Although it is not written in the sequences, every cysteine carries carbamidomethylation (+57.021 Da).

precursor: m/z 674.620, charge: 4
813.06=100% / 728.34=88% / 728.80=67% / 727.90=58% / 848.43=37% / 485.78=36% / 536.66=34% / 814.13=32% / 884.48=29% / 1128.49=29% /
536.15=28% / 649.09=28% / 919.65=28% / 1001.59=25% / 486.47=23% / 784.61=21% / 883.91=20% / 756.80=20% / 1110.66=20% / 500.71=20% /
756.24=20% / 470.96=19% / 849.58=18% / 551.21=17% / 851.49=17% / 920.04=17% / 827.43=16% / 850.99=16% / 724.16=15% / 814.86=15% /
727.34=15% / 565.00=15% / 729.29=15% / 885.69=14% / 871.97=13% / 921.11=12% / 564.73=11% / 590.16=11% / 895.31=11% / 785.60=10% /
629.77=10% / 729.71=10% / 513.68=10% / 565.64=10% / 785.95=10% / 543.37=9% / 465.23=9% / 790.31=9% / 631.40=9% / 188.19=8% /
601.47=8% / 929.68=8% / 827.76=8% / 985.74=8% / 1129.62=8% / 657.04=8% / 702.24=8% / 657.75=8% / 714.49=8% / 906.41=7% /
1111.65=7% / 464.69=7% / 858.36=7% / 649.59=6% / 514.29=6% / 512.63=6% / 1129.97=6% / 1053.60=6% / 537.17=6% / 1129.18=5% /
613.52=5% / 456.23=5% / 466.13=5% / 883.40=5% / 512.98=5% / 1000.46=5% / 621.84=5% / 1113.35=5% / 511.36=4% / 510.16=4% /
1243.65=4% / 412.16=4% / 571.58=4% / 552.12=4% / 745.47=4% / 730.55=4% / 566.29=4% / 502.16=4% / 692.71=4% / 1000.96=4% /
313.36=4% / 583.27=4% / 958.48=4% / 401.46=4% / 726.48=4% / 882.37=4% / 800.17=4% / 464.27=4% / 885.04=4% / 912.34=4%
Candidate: SGALTVSEIAAAGLPALFVPFQHKDR (good, 90%)
Modifications: none
Chemical formula: C123H195N33O35
Calculated monoisotopic mass: 2694.4493 Da
Backbone bonds with an ion: 10 of 25
Protein: UDP-N-acetylglucosamine--N-acetylmuramyl-(pentapeptide) pyrophosphoryl-undecaprenol N-acetylglucosamine transferase (murG, Q8X9Y8)
Residues: 261-286
Species: Escherichia coli
Order not fixed by the main ion series: S1-G2, L4-T5, V6-E8, P15-R26
Fragment matches: y14^2 = 813.06 | y12^2 = 727.90 | y15^2 = 848.43 | y16^2 = 884.48 | b13 = 1128.49 | y17^2 = 919.65 | y13^2 = 784.61 | y21^3 = 756.24 | y24^3 = 851.49 | b8-H2O = 727.34 | b13^2 = 565.00 | a3 = 188.19 | b10 = 929.68 | y23^3 = 827.76 | b9 = 858.36 | b12-H2O = 1053.60 | b11 = 1000.46 | b6-H2O = 511.36 | b5-H2O = 412.16 | b8 = 745.47

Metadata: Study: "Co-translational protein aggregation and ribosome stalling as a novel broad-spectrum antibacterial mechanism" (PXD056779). The sample material stems from Escherichia coli. The sample: material: cells. Proteolysis: trypsin. Spectra from LTQ Orbitrap Elite. Low-resolution MS/MS; allow 0.5 m/z on fragment masses.